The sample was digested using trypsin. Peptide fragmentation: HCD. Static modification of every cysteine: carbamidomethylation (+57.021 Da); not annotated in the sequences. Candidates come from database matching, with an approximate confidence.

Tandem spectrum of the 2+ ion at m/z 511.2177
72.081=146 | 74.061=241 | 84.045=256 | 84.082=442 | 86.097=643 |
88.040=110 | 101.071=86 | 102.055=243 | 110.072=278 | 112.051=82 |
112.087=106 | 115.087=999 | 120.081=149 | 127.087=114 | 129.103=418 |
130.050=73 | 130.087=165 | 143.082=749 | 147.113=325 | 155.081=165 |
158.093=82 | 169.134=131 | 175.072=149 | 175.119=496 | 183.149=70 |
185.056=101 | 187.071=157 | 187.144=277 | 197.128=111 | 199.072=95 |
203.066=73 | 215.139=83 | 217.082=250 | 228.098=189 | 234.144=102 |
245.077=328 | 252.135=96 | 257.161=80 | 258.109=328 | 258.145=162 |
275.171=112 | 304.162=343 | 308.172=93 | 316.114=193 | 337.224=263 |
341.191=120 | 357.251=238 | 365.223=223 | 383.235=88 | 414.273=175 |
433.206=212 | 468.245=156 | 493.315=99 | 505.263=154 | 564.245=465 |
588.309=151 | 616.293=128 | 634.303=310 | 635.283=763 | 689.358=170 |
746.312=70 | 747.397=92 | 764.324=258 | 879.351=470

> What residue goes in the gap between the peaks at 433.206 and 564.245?
The spacing comes out at 131.039. That corresponds to methionine (M), residue mass 131.040.

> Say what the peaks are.
175.119 = y1 | 304.162 = y2 | 433.206 = y3 | 564.245 = y4 | 635.283 = y5 | 764.324 = y6 | 879.351 = y7 | 143.082 = b2 | 258.109 = b3 | 158.093 = y1-NH3 | 746.312 = y6-H2O | 115.087 = a2 | 316.114 = int(ADE) | 84.045 = imm E-H2O | 88.040 = imm D | 102.055 = imm E | 112.087 = imm R-NH3

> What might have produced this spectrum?
AADEAMEER (prob. 0.99)

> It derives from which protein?
tRNA (guanine(26)-N(2))-dimethyltransferase (TRMT1, Q9NXH9), residues 571 to 579.

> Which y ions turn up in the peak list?
y1, y2, y3, y4, y5, y6 and y7.